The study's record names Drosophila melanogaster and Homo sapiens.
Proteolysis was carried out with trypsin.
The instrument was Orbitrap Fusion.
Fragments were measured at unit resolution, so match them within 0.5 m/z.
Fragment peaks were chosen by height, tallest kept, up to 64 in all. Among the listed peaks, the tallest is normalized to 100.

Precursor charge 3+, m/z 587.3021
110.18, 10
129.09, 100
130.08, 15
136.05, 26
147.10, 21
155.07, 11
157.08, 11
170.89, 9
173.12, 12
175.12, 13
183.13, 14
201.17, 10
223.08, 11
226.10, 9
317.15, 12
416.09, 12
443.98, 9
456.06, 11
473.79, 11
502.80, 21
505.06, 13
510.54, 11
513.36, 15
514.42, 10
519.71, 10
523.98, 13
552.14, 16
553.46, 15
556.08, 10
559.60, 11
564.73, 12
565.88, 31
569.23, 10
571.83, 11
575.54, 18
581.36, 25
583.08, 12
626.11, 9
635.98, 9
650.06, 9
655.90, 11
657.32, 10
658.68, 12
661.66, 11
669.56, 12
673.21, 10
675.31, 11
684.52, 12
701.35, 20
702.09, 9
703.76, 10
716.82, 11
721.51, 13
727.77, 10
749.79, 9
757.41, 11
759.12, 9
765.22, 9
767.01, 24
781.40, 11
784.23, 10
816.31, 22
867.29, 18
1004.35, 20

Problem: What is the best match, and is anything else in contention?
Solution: KVMNAIVHNNNNTYK
Conf.: secure, 99%
Close rivals: nothing close

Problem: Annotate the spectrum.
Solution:
m/z 147.10: y1+
m/z 867.29: y7+
m/z 1004.35: y8+
m/z 502.80: y8++
m/z 701.35: y12++
m/z 767.01: y13++
m/z 816.31: y14++
m/z 657.32: b6+
m/z 675.31: b12++
m/z 129.09: y1-H2O+
m/z 552.14: y9++ or b10-H2O++
m/z 581.36: parent-H2O+++
m/z 110.18: immonium H
m/z 136.05: immonium Y

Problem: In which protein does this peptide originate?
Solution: Copia protein (GIP, P04146, Drosophila melanogaster), residues 193 to 207.

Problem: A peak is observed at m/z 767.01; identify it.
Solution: You are looking at y13++ at m/z 767.01, which corresponds to the last 13 residues (MNAIVHNNNNTYK), charge 2+.

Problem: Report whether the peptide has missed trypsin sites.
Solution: 1, after K1.

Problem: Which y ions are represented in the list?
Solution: y1, y7, y8, y12, y13 and y14.